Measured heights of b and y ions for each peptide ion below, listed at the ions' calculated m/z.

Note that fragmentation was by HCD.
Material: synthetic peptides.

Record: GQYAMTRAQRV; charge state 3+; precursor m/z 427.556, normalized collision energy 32
186.087|30 = b2
365.720|11 = y6++
431.240|22 = y7++
466.758|63 = y8++
473.283|8 = y4
548.290|100 = y9++

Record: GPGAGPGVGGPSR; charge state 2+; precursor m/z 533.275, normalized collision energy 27
155.081|14 = b2
175.119|3 = y1
212.103|18 = b3
283.140|44 = b4
340.162|43 = b5
359.204|3 = y3
363.698|13 = y8++
392.209|13 = y9++
416.225|8 = y4
427.728|3 = y10++
437.214|2 = b6
456.238|4 = y11++
473.247|48 = y5
494.236|4 = b7
504.765|29 = y12++
572.315|7 = y6
593.304|15 = b8
629.337|8 = y7
650.326|3 = b9
707.347|1 = b10
726.389|86 = y8
783.411|100 = y9
854.448|13 = y10
891.432|2 = b12
911.469|32 = y11

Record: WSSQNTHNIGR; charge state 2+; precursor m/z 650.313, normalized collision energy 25
175.119|10 = y1
232.140|36 = y2
274.119|9 = b2
345.224|13 = y3
459.267|28 = y4
513.757|100 = y9++
557.273|63 = y10++
596.326|43 = y5
697.374|28 = y6
811.417|40 = y7
841.359|12 = b7
939.476|11 = y8
1026.508|41 = y9
1068.486|17 = b9
1113.540|14 = y10

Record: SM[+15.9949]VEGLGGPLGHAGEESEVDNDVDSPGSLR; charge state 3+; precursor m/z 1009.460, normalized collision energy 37
175.119|14 = y1
235.075|85 = b2
288.203|3 = y2
334.143|21 = b3
375.235|2 = y3
432.257|4 = y4
463.186|3 = b4
520.207|3 = b5
529.309|28 = y5
616.341|100 = y6
633.291|1 = b6
731.368|23 = y7
830.437|24 = y8
945.464|8 = y9
1006.943|3 = y19++
1035.454|2 = y20++
1059.506|20 = y10
1140.522|3 = y22++
1169.033|2 = y23++
1174.533|17 = y11
1197.544|3 = y24++
1273.602|8 = y12
1282.597|2 = y26++
1347.118|1 = y27++
1396.652|1 = y28++
1402.645|3 = y13
1489.677|5 = y14
1618.719|3 = y15
1747.762|1 = y16
1804.783|5 = y17
1875.820|4 = y18

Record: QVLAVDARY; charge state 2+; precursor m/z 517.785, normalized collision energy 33
182.081|2 = y1
228.134|23 = b2
312.161|1 = y5++
338.182|3 = y2
341.218|7 = b3
347.680|1 = y6++
404.222|1 = y7++
409.219|100 = y3
412.255|2 = b4
427.248|10 = b8++
524.246|50 = y4
623.315|50 = y5
626.351|3 = b6
694.352|73 = y6
807.436|98 = y7
906.504|5 = y8

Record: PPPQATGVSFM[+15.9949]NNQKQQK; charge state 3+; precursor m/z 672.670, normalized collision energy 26
147.113|9 = y1
195.113|18 = b2
275.171|6 = y2
403.230|6 = y3
420.224|2 = b4
491.261|6 = b5
517.756|8 = y8++
531.325|5 = y4
591.290|7 = y9++
592.309|2 = b6
634.806|6 = y10++
649.330|2 = b7
659.383|2 = y5
712.851|2 = y12++
748.399|15 = b8
763.375|6 = y13++
773.426|4 = y6
798.894|18 = y14++
835.431|10 = b9
862.923|11 = y15++
871.420|12 = b16++
887.469|13 = y7
911.449|100 = y16++
935.449|11 = b17++
959.976|20 = y17++
982.499|7 = b10
1034.505|4 = y8
1129.535|4 = b11
1268.605|2 = y10

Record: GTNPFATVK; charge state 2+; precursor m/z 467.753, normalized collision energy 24
147.113|4 = y1
159.076|17 = b2
246.181|2 = y2
273.119|5 = b3
283.171|1 = y5++
331.697|23 = y6++
347.229|4 = y3
370.172|1 = b4
388.719|33 = y7++
418.266|7 = y4
439.243|1 = y8++
517.241|1 = b5
565.334|10 = y5
588.278|1 = b6
662.387|100 = y6
689.325|1 = b7
776.430|36 = y7
788.394|1 = b8

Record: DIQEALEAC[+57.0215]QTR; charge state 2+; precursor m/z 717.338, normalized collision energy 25
175.119|8 = y1
229.118|24 = b2
276.167|9 = y2
357.177|31 = b3
404.225|12 = y3
439.213|2 = y7++
474.732|1 = y8++
486.219|33 = b4
539.253|7 = y9++
557.257|44 = b5
564.256|40 = y4
603.283|28 = y10++
635.293|67 = y5
670.341|20 = b6
764.336|100 = y6
799.383|12 = b7
870.420|8 = b8
877.420|85 = y7
948.457|64 = y8
1030.451|1 = b9
1077.499|57 = y9
1205.558|15 = y10
1259.557|2 = b11

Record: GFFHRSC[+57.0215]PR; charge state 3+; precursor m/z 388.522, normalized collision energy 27
175.119|2 = y1
205.097|5 = b2
272.172|1 = y2
323.166|1 = b5++
338.171|8 = y5++
366.682|1 = b6++
406.701|41 = y6++
432.202|1 = y3
446.698|1 = b7++
480.235|100 = y7++
489.224|1 = b4
519.234|4 = y4
553.769|2 = y8++
675.336|1 = y5

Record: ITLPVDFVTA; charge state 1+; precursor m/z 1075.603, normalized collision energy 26
191.103|3 = y2
215.139|4 = b2
328.223|4 = b3
437.239|2 = y4
524.344|10 = b5
552.266|3 = y5
639.371|18 = b6
748.388|100 = y7
786.440|26 = b7
861.472|27 = y8
885.508|22 = b8
986.556|8 = b9

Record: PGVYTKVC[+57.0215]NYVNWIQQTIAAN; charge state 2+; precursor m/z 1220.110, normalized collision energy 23
254.150|16 = b3
388.219|23 = y4
417.213|14 = b4
489.267|24 = y5
518.261|16 = b5
617.325|30 = y6
646.356|29 = b6
745.384|20 = y7
745.424|30 = b7
791.380|20 = b13++
858.468|20 = y8
905.455|22 = b8
911.951|16 = b15++
975.980|64 = b16++
1012.007|57 = y17++
1019.498|30 = b9
1026.504|91 = b17++
1044.547|16 = y9
1083.046|74 = b18++
1093.539|15 = y18++
1118.565|100 = b19++
1154.083|61 = b20++
1182.561|57 = b10
1281.630|81 = b11
1395.673|50 = b12
1694.836|71 = b14
1822.895|24 = b15
1950.953|14 = b16

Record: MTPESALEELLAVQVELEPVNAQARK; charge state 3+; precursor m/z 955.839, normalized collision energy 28
147.113|4 = y1
233.095|44 = b2
303.214|2 = y2
374.251|2 = y3
442.259|26 = y8++
459.191|4 = b4
502.310|3 = y4
506.780|7 = y9++
546.223|3 = b5
563.322|7 = y10++
573.347|5 = y5
617.260|7 = b6
627.844|9 = y11++
677.378|11 = y12++
687.390|5 = y6
730.344|5 = b7
741.407|16 = y13++
786.458|2 = y7
790.941|18 = y14++
826.460|35 = y15++
859.387|2 = b8
883.002|29 = y16++
883.511|100 = y8
939.544|25 = y17++
988.429|3 = b9
1004.065|32 = y18++
1012.553|27 = y9
1068.587|57 = y19++
1101.513|3 = b10
1125.129|40 = y20++
1125.637|54 = y10
1160.647|21 = y21++
1204.163|56 = y22++
1214.597|2 = b11
1254.680|23 = y11
1268.684|16 = y23++
1285.634|2 = b12
1317.211|85 = y24++
1353.749|16 = y12
1367.735|6 = y25++
1481.807|12 = y13
1580.875|6 = y14
1651.913|5 = y15

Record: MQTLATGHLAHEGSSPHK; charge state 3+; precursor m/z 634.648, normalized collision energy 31
147.113|4 = y1
260.106|33 = b2
284.172|2 = y2
361.154|13 = b3
381.224|9 = y3
439.709|3 = y8++
468.257|2 = y4
475.228|2 = y9++
531.770|3 = y10++
555.289|3 = y5
581.295|4 = b11++
600.299|7 = y11++
612.310|9 = y6
628.810|13 = y12++
679.334|26 = y13++
714.853|47 = y14++
741.353|8 = y7
771.395|39 = y15++
821.918|100 = y16++
878.411|13 = y8
878.415|13 = b17++
885.948|8 = y17++
949.449|12 = y9
1024.524|1 = b10
1062.533|7 = y10
1199.592|1 = y11
1256.613|3 = y12

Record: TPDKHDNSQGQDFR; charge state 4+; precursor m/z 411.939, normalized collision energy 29
175.119|26 = y1
199.108|4 = b2
219.111|2 = y3++
299.135|4 = b8+++
314.135|2 = b3
322.187|100 = y2
347.661|3 = b6++
404.683|8 = b7++
437.214|53 = y3
442.230|2 = b4
448.199|23 = b8++
512.228|7 = b9++
540.739|12 = b10++
565.273|7 = y4
622.294|9 = y5
808.358|3 = b7